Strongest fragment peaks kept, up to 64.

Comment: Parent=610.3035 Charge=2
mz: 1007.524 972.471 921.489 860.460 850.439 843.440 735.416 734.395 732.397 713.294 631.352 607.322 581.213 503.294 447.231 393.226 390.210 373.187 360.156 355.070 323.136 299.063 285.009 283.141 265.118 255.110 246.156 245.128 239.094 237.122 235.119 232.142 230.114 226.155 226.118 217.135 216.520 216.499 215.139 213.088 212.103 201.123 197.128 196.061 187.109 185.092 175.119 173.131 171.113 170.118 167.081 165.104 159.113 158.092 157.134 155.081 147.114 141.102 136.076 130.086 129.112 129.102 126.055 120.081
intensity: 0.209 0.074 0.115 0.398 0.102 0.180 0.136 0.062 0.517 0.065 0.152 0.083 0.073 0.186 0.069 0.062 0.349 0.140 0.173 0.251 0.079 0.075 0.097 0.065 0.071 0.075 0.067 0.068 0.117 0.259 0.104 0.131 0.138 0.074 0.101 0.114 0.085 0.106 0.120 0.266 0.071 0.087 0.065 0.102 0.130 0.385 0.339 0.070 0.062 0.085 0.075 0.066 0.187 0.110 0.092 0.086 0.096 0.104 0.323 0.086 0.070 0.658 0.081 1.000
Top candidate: DPFQTQIGTGR, probable
Modifications: none | Formula: C52H82N16O18 | Mass error: -5.6 ppm | Share of listed intensity explained: 50% | Bonds covered: 8 of 10
Fragment ions: y(1)+ at 175.12 | y(2)+ at 232.14 | y(4)+ at 390.21 | y(5)+ at 503.29 | y(6)+ at 631.35 | y(7)+ at 732.40 | y(8)+ at 860.46 | y(9)+ at 1007.52 | b(2)+ at 213.09 | b(3)+ at 360.16 | y(1)-NH3+ at 158.09 | y(4)-NH3+ at 373.19 | y(8)-NH3+ at 843.44 | a(2)+ at 185.09 | internal IG at 171.11 | internal QT-H2O at 212.10 | internal PF-CO at 217.14 | internal QT at 230.11 | internal PF at 245.13 | immonium F at 120.08 | immonium R at 129.11

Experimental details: Experimental condition: material: conidial surface peptides (trypsin shaving); medium: potato dextrose agar. Protein digestion was performed with trypsin. Run on Q Exactive HF.